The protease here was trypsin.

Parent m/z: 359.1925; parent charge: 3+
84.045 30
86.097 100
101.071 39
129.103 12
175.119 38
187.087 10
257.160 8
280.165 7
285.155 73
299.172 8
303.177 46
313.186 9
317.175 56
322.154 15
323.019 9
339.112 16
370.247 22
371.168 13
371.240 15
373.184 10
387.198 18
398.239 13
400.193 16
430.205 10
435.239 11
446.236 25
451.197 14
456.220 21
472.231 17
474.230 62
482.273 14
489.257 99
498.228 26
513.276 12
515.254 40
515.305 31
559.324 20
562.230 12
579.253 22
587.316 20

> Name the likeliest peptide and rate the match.
SRETLWQR (high, 99%)

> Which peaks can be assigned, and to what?
86.10 [L/I immonium]; 489.26 [y3]; 285.16 [b5-H2O^2]; 474.23 [b4]; 303.18 [y2]; 101.07 [Q immonium]; 175.12 [y1]; 84.05 [E-H2O immonium]; 446.24 [a4]; 456.22 [b4-H2O]; 587.32 [b5]; 387.20 [b6^2]; 472.23 [y3-NH3]; 373.18 [b3]

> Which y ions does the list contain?
y1, y2 and y3.